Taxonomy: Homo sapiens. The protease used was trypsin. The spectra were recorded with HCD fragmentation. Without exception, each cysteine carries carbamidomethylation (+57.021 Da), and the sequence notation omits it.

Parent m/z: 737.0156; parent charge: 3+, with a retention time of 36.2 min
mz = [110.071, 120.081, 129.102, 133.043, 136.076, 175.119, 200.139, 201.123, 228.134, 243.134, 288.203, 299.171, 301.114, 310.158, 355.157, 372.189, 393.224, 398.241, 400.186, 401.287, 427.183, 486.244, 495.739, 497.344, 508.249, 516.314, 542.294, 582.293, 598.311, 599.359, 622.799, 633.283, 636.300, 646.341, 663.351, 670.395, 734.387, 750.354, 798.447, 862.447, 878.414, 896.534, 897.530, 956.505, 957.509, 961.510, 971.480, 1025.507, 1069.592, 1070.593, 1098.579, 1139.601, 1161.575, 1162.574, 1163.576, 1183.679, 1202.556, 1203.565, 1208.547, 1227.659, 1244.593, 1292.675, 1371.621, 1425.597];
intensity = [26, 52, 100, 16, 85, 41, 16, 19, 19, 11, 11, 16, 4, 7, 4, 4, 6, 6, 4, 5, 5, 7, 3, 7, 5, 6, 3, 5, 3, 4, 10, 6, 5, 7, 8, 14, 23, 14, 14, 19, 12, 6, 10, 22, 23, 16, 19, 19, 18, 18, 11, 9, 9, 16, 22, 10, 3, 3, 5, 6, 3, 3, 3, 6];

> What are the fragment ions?
y1 at 175.119; y3 at 393.224; y4 at 508.249; y6 at 750.354; y7 at 878.414; y10 at 1208.547; y12 at 1425.597; b2 at 228.134; b3 at 299.171; b4 at 398.241; a2 at 200.139; imm F at 120.081; imm C(cam) at 133.043

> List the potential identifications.
NLAVLCLGCCGLQNQDFAR
Conf.: near certain, 99%

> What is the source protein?
Condensin complex subunit 3 (NCAPG, Q9BPX3), residues 602 to 620.